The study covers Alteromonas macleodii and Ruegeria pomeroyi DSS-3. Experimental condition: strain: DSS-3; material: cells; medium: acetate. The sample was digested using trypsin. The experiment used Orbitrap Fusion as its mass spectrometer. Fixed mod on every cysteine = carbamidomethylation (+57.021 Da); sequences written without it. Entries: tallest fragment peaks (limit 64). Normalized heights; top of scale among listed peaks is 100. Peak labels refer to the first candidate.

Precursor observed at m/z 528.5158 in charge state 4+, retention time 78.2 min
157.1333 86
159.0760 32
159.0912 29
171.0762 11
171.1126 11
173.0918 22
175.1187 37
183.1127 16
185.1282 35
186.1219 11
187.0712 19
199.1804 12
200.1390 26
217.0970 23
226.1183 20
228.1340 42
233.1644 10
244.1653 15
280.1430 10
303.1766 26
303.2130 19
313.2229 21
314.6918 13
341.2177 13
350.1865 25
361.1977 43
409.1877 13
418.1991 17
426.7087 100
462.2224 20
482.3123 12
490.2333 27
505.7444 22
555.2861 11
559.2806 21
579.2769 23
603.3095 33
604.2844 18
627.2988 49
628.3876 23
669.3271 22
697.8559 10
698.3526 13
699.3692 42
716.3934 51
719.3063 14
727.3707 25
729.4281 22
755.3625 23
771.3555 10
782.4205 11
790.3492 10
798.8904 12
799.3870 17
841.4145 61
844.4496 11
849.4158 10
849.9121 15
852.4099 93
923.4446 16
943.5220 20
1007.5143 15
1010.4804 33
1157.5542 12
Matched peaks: internal-SA = 159.08 | Imm-W = 159.09 | b2+ = 173.09 | y1+ = 175.12 | internal-NL-CO = 200.14 | internal-PQ = 226.12 | internal-NL = 228.13 | b5++ = 280.14 | y2+ = 361.20 | y6-NH3++ = 418.20 | y6++ = 426.71 | y7++ = 462.22 | y3+ = 490.23 | y8++ = 505.74 | b5+ = 559.28 | y9++ = 579.28 | y4+ = 627.30 | b7+ = 727.37 | y5+ = 755.36 | b8+ = 841.41 | y6+ = 852.41 | y7+ = 923.44 | y8+ = 1010.48 | y9+ = 1157.55
Best match: TATREPANLFSAPQHEWR (0.99)
Chemical formula: C93H139N29O28 | Matched intensity: 51% | Cleavages seen: 13 of 17 | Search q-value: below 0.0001 | Precursor neutral mass: 2110.034 Da | Order taken from the database: T1-A2, T3-E5, P6-A7